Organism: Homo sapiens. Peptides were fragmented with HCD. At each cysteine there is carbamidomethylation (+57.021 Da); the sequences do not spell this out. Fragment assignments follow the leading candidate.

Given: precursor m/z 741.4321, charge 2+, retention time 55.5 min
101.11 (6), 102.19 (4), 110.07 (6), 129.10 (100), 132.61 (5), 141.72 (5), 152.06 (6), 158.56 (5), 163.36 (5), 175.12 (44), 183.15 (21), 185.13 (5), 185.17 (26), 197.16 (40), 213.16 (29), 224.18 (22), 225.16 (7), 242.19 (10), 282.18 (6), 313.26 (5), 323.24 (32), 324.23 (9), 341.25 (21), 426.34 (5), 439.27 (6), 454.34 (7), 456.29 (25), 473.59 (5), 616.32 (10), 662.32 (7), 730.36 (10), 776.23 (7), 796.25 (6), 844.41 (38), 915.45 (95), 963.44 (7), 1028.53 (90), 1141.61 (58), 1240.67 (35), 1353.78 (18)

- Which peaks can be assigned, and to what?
  175.12 -> y1 +R, 456.29 -> y4 +PAL, 616.32 -> y5 +C, 730.36 -> y6 +N, 844.41 -> y7 +N, 915.45 -> y8 +A, 1028.53 -> y9 +L, 1141.61 -> y10 +I, 1240.67 -> y11 +V, 1353.78 -> y12 +L, 242.19 -> b2 +KL, 341.25 -> b3 +V, 454.34 -> b4 +I, 439.27 -> y4-NH3, 224.18 -> b2-H2O, 225.16 -> b2-NH3, 323.24 -> b3-H2O, 324.23 -> b3-NH3, 101.11 -> a1, 313.26 -> a3, 426.34 -> a4, 185.13 -> internal-LA, 185.17 -> internal-LV-CO, 213.16 -> internal-LV, 282.18 -> internal-PAL

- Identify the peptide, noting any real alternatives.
  1. KLVILANNCPALR - 0.99